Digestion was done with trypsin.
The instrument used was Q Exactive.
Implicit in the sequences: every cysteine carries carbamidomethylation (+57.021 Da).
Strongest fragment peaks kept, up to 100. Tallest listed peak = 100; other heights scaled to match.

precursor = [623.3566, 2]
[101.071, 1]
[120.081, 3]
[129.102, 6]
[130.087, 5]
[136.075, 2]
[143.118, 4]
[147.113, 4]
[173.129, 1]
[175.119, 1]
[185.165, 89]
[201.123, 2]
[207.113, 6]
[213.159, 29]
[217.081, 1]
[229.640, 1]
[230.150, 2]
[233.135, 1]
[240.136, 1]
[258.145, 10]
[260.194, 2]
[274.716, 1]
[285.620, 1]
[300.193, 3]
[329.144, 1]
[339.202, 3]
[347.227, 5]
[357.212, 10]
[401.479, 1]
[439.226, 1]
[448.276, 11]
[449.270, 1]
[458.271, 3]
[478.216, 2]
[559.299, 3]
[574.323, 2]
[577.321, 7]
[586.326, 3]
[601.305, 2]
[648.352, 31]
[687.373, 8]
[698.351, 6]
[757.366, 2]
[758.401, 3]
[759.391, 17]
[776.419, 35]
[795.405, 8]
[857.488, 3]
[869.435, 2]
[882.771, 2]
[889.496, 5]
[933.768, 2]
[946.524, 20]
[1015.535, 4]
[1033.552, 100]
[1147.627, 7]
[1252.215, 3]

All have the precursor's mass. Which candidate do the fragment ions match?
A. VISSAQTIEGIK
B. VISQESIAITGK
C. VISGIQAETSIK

C, peptide VISGIQAETSIK.

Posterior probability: 99%
Assigned peaks: 147.113 = y(1); 260.194 = y(2); 347.227 = y(3); 448.276 = y(4); 577.321 = y(5); 648.352 = y(6); 776.419 = y(7); 889.496 = y(8); 946.524 = y(9); 1033.552 = y(10); 213.159 = b(2); 300.193 = b(3); 357.212 = b(4); 129.102 = y(1)-18; 130.087 = y(1)-17; 559.299 = y(5)-18; 758.401 = y(7)-18; 759.391 = y(7)-17; 1015.535 = y(10)-18; 339.202 = b(4)-18; 185.165 = a(2); 173.129 = int(IS-28); 201.123 = int(IS); 240.136 = int(ISG-18); 258.145 = int(ISG); 329.144 = int(QAE); 101.071 = immonium Q